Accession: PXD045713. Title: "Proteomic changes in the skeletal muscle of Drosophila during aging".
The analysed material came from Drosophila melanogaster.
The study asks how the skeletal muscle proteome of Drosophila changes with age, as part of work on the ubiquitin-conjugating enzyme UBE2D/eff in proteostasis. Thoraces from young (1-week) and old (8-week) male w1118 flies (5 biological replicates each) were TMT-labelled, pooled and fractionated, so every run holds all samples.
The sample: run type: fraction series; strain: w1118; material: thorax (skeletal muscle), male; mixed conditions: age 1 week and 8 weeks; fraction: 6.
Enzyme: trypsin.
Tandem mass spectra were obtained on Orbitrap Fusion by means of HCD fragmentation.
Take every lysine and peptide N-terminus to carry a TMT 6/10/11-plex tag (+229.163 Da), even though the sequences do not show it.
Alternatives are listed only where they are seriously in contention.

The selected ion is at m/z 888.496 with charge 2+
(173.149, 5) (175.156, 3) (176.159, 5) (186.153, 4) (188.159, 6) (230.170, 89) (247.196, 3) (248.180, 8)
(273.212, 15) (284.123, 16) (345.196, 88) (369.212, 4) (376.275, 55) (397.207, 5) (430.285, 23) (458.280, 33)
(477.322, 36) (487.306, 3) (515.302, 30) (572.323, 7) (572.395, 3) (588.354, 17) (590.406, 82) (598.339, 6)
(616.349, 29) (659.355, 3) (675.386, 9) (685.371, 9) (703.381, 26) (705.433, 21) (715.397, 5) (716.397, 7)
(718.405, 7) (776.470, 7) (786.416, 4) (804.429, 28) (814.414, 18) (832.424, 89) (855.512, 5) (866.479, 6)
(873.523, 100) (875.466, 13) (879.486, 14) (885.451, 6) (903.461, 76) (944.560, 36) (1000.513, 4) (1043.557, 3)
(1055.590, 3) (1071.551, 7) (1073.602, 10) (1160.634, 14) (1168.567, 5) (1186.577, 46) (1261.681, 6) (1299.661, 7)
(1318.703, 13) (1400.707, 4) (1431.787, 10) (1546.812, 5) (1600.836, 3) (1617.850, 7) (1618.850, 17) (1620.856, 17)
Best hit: DLGTSEAPADLTK [high, 99%]
Modifications: only the fixed ones | Matched intensity: 89% | Cleavages seen: 12 of 12 | Residues the ladder does not order: none
Fragment matches: 376.275 is y1 | 477.322 is y2 | 590.406 is y3 | 705.433 is y4 | 776.470 is y5 | 873.523 is y6 | 944.560 is y7 | 1073.602 is y8 | 1160.634 is y9 | 1261.681 is y10 | 1318.703 is y11 | 1431.787 is y12 | 716.397 is y12^2 | 345.196 is b1 | 458.280 is b2 | 515.302 is b3 | 616.349 is b4 | 703.381 is b5 | 832.424 is b6 | 903.461 is b7 | 1000.513 is b8 | 1071.551 is b9 | 1186.577 is b10 | 1299.661 is b11 | 1400.707 is b12 | 572.395 is y3-H2O | 855.512 is y6-H2O | 1055.590 is y8-H2O | 598.339 is b4-H2O | 685.371 is b5-H2O | 814.414 is b6-H2O | 885.451 is b7-H2O | 1168.567 is b10-H2O | 430.285 is a2 | 487.306 is a3 | 588.354 is a4 | 675.386 is a5 | 804.429 is a6 | 875.466 is a7 | 1043.557 is a9 | 879.486 is precursor-H2O^2 | 284.123 is int. PAD | 397.207 is int. PADL | 230.170 is cleaved tag